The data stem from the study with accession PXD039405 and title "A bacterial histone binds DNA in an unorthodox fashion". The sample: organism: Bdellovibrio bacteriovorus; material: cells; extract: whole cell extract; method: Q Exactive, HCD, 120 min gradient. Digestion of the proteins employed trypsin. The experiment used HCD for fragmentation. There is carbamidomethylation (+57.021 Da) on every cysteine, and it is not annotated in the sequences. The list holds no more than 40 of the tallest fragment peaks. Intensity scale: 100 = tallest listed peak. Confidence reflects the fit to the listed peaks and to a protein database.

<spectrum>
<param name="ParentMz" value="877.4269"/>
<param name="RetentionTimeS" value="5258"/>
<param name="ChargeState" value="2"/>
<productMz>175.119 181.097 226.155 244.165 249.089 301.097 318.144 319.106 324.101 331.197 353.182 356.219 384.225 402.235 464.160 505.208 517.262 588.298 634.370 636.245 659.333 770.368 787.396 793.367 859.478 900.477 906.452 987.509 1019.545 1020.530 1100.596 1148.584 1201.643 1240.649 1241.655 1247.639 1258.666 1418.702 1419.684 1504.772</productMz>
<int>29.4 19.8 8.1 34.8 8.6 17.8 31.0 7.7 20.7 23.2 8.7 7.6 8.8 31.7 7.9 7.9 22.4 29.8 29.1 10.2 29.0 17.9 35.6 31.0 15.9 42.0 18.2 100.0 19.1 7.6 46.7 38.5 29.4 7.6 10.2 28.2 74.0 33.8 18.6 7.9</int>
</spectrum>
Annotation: 244.165 (y2) | 331.197 (y3) | 402.235 (y4) | 517.262 (y5) | 588.298 (y6) | 659.333 (y7) | 787.396 (y8) | 900.477 (y9) | 987.509 (y10) | 1100.596 (y11) | 1201.643 (y12) | 1258.666 (y13) | 1418.702 (y14) | 226.155 (y2-H2O) | 384.225 (y4-H2O) | 770.368 (y8-NH3) | 1240.649 (y13-H2O) | 318.144 (b3-H2O) | 636.245 (b6-H2O) | 301.097 (int CGT-H2O) | 319.106 (int CGT) | 324.101 (int YC) | 1241.655 (y13-H2O+i)
Call: ATYCGTLSLQAADASPK (high, 99%)
PTMs: only the fixed ones; Chemical formula: C74H120N20O27S; Monoisotopic mass: 1752.8352 Da; Error: +2.3 ppm; Cleavages seen: 13 of 16; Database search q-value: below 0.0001; Species: Bdellovibrio bacteriovorus